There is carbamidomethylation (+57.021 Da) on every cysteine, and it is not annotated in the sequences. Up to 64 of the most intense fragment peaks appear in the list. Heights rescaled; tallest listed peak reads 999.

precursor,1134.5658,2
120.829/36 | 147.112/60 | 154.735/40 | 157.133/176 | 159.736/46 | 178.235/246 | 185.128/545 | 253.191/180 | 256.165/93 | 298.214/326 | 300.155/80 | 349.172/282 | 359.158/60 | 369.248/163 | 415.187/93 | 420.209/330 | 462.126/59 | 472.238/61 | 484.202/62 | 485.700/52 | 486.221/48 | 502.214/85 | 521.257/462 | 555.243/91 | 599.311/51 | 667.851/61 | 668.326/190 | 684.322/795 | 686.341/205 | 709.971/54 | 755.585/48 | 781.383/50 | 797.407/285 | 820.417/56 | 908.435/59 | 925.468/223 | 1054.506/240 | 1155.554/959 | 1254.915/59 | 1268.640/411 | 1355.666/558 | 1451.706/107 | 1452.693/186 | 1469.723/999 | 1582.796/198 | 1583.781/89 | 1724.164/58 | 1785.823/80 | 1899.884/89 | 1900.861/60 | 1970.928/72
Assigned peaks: 147.112 is y1, 157.133 is a2, 185.128 is b2, 256.165 is internal-ALA, 298.214 is b3, 300.155 is internal-LAD, 349.172 is y3, 359.158 is internal-TEQ, 369.248 is b4, 420.209 is y4, 472.238 is internal-ITEQ, 521.257 is y5, 599.311 is b6, 668.326 is b7-H2O, 684.322 is y6, 686.341 is b7, 797.407 is y7, 908.435 is y8-NH3, 925.468 is y8, 1054.506 is y9, 1155.554 is y10, 1268.640 is y11, 1355.666 is y12, 1451.706 is y13-H2O, 1452.693 is y13-NH3, 1469.723 is y13, 1582.796 is y14, 1899.884 is y17, 1970.928 is y18
Top hit: IALADDSINSITEQLYTASDK (very strong)
Modified residues: none | Molecular formula: C97H158N24O38 | Theoretical neutral mass: 2267.1169 Da | Mass error: +0.1 ppm | Matched intensity: 83% | Cleavages seen: 17 of 20 | Protein's organism: Trichoplusia ni | Residues the ladder does not order: I1-A2, S19-D20

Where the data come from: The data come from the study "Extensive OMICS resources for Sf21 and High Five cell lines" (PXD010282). Organisms in this study: Spodoptera frugiperda and Trichoplusia ni. Digestion enzyme: trypsin. The peak lists were processed by MaxQuant, which moves fragments of known charge to their 1+ m/z.